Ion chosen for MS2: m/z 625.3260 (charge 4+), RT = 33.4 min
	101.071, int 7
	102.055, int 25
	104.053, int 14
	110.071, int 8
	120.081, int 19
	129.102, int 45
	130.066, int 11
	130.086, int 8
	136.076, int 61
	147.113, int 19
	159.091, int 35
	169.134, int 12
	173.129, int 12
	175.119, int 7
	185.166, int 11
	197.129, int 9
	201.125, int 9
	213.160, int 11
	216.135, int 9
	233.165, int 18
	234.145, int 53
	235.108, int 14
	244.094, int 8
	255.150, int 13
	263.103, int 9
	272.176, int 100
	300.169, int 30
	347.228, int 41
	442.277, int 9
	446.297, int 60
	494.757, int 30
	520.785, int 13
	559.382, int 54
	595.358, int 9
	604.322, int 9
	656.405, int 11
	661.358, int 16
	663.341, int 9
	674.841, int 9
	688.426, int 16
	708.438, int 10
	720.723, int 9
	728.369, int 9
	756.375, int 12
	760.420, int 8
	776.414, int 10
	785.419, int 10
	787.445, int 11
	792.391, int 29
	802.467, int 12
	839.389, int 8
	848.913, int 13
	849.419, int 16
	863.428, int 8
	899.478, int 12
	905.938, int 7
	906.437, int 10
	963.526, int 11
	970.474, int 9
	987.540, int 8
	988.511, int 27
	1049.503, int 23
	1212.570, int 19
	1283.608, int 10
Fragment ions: y1 +K = 147.11, y2 +S = 234.15, y3 +I = 347.23, y4 +V = 446.30, y5 +I = 559.38, y6 +E = 688.43, y7 +N = 802.47, y9 +AN = 987.54, b2 +WI = 300.17, b11^2+ = 674.84, b12^2+ +Y = 756.38, b14^2+ +AN = 848.91, b15^2+ +N = 905.94, y1-H2O = 129.10, y1-NH3 = 130.09, y2-H2O = 216.14, y8-NH3 = 899.48, a2 = 272.18, int. IS-CO = 173.13, int. IV-CO = 185.17, int. IS = 201.13, int. IV = 213.16, int. AY = 235.11, int. NE = 244.09, int. FD = 263.10, imm. E = 102.06, imm. F = 120.08, imm. Y = 136.08, imm. W = 159.09, b14^2+ isotope = 849.42, b15^2+ isotope = 906.44
Assignment: WIWSKDKFDAAYANNEIVISK [0.99]
Modified residues: none | Monoisotopic mass: 2497.2642 Da | Error: +4.3 ppm | Intensity explained: 64% | Cleavages seen: 10 of 20 | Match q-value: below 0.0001 | Source protein: site-specific DNA-methyltransferase (adenine-specific) (Amuc_1521, B2ULF5) | Protein positions: 324-344 | Neutral mass: 2497.275 Da

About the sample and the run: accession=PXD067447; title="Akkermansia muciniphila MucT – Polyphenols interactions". The sample comes from Akkermansia muciniphila ATCC BAA-835. Recorded for this sample: strain: MucT (ATCC BAA-835); material: cells; medium: basal medium; treatment: vehicle control; time: 12 h. The peptides come from proteins digested with trypsin. Note that the data were acquired on Orbitrap Exploris 480 with HCD fragmentation.